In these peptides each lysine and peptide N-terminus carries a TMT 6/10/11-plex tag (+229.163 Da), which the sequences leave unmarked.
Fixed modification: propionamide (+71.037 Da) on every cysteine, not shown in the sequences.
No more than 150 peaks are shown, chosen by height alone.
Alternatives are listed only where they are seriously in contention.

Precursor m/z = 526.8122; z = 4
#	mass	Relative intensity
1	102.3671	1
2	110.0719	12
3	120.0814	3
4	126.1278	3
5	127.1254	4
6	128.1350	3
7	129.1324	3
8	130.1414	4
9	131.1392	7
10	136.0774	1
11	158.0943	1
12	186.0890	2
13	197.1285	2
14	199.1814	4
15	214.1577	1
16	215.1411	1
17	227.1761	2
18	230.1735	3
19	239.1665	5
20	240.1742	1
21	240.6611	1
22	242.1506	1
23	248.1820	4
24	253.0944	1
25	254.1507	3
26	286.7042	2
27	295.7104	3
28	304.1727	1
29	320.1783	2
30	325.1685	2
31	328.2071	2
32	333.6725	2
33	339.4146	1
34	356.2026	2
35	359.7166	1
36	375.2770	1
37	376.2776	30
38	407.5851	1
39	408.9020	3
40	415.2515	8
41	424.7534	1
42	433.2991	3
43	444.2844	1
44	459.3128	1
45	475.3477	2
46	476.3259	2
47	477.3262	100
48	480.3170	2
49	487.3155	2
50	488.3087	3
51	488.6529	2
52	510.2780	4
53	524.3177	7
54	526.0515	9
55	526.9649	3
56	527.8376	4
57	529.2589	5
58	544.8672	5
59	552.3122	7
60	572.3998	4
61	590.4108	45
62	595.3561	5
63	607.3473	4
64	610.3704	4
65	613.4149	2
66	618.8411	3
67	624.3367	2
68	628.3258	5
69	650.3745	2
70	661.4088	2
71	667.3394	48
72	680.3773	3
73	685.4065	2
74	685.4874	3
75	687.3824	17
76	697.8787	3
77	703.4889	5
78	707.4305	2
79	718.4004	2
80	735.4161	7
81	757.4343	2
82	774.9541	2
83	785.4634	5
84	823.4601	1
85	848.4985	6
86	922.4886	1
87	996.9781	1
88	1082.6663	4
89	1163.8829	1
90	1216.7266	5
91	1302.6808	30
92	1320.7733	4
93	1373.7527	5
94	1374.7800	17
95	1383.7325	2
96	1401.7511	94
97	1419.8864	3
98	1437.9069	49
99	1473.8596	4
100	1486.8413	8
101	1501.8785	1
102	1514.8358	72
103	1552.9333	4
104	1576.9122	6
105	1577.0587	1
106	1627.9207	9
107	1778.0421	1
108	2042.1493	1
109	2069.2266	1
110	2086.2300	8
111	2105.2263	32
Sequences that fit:
1) GQHDPDRPIGVLLTK (99%)
Modifications: only the fixed ones
Elemental formula: C88[13C]8H160N24[15N]2O26
Precursor mass error: -0.4 ppm
Backbone bonds with an ion: 9 of 14
Source protein: Tight junction protein 2 (Tjp2, Q9Z0U1)
Neutral mass: 2103.220 Da
Order taken from the database: G1-Q2, P5-D6, R7-G10
Assignments:
376.2776,y1 +K
477.3262,y2 +T
239.1665,y2^2+
590.4108,y3 +L
295.7104,y3^2+
703.4889,y4 +L
613.4149,y9^2+
1437.9069,y11 +PD
1552.9333,y12 +D
415.2515,b2 +GQ
552.3122,b3 +H
667.3394,b4 +D
1302.6808,b10
1401.7511,b11 +V
1514.8358,b12 +L
1627.9207,b13 +L
459.3128,y2-H2O
572.3998,y3-H2O
286.7042,y3-H2O^2+
685.4874,y4-H2O
1419.8864,y11-H2O
325.1685,b4-H2O^2+
1383.7325,b11-H2O
524.3177,a3
1373.7527,a11
1486.8413,a12
197.1285,int(LT-H2O)
199.1814,int(LL-CO)
215.1411,int(LT)
227.1761,int(LL)
253.0944,int(HD)
480.3170,int(PIGVL)
110.0719,H immonium
230.1735,cleaved tag
126.1278,tag reporter
127.1254,tag reporter
128.1350,tag reporter
129.1324,tag reporter
130.1414,tag reporter
131.1392,tag reporter

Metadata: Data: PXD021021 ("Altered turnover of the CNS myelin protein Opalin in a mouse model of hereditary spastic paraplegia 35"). The sample analysed here came from Mus musculus. Sample conditions: material: brain myelin; mixed conditions: wild type and FA2H knockout at 6, 13 and 17 months. Digestion enzyme: trypsin. The spectra were recorded on LTQ Orbitrap Velos. These are deconvoluted peaks, so an ion of higher charge, the precursor included, can appear at its 1+ m/z.